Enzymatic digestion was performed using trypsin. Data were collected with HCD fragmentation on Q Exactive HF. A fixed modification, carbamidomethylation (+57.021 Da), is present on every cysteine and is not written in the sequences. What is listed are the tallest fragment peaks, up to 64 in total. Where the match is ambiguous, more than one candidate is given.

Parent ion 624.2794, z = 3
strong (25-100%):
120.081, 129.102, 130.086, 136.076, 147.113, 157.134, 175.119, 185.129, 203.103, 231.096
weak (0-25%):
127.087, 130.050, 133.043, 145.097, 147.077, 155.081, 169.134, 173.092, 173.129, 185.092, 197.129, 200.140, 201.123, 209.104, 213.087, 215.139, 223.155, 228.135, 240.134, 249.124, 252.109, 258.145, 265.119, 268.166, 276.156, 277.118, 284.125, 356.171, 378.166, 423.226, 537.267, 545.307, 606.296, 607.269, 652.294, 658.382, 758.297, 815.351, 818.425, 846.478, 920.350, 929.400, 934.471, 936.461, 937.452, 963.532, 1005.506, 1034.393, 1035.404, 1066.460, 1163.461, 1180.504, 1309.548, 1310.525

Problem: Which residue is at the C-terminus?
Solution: Lysine (K)

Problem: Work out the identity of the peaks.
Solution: 147.113 y1, 276.156 y2, 423.226 y3, 537.267 y4, 652.294 y5, 815.351 y6, 929.400 y7, 1066.460 y8, 1180.504 y9, 1309.548 y10, 185.129 b2, 129.102 y1-18, 130.086 y1-17, 258.145 y2-18, 268.166 b3-18, 157.134 a2, 145.097 int AT-28, 155.081 int AT-18, 173.092 int AT, 203.103 int TE-28, 213.087 int TE-18, 231.096 int TE, 249.124 int EF-28, 252.109 int NH, 277.118 int EF, 378.166 int TEF, 120.081 immonium F, 136.076 immonium Y

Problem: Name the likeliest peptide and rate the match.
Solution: LATEFENHNYDNFEK (99%)